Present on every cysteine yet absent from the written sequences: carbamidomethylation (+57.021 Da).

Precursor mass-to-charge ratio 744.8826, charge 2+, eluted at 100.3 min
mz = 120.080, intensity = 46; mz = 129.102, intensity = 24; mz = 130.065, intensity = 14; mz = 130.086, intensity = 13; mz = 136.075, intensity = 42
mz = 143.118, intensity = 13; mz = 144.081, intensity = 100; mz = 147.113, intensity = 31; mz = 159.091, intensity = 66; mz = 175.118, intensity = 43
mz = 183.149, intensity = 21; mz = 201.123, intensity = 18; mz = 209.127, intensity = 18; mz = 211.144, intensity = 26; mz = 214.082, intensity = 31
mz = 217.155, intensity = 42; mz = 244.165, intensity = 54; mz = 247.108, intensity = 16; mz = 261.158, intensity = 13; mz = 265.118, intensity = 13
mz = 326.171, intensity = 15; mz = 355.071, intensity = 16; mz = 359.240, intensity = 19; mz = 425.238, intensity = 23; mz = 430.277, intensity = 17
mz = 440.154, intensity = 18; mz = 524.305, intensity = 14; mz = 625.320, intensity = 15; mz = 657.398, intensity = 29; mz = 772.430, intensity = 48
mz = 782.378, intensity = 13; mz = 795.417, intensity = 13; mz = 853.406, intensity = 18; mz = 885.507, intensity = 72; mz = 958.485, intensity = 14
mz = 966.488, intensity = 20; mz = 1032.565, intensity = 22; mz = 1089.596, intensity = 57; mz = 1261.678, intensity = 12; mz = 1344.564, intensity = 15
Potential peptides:
1) [+42.0106]-GNWGFLDQVAALR (65%)
2) another sequence or form (35%)
Observed mass: 1487.751 Da
Annotation: 885.507: y8, 159.091: Imm-W, 1089.596: y10, 772.430: y7, 120.080: Imm-F, 175.118: y1, 214.082: b2, 657.398: y6, 1032.565: y9, 359.240: y3, 440.154: b4-NH3, 430.277: y4, 261.158: int. FL

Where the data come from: This one is from Mus musculus. Conditions of this sample: strain: C57BL/6; material: jejunum enterocytes. Proteolytic enzyme: trypsin. Precursors were fragmented using HCD.